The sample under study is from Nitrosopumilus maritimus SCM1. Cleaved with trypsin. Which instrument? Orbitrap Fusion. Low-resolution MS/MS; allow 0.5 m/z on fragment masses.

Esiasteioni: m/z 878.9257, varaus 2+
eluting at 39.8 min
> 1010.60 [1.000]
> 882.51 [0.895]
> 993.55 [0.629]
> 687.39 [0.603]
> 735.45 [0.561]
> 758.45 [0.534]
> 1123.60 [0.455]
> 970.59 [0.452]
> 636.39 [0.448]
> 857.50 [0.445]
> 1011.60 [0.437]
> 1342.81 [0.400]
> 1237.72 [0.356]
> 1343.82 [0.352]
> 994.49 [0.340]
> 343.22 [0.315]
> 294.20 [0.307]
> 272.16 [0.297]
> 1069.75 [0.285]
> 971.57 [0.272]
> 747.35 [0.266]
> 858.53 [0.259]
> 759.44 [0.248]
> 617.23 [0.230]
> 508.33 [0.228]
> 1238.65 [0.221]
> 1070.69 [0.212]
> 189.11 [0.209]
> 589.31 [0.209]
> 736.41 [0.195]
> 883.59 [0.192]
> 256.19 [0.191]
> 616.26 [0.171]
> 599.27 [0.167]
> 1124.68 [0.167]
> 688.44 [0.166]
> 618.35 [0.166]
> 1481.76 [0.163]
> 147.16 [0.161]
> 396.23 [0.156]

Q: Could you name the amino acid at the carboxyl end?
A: Lysine, symbol K.

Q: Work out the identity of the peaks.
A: 1010.60: y8 | 882.51: y7 | 993.55: y8-NH3 | 735.45: y6 | 1123.60: y9 | 636.39: y5 | 1011.60: y8 isotope | 1237.72: y10 | 994.49: y8-NH3 isotope | 294.20: y2 | 747.35: b7 | 617.23: b6-NH3 | 508.33: y4 | 1238.65: y10 isotope | 189.11: b2 | 736.41: y6 isotope | 883.59: y7 isotope | 616.26: b6-H2O | 1124.68: y9 isotope | 1481.76: y12 | 147.16: y1

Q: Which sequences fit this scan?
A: TSSDENIQFVQDVFK
Assignment confidence: firm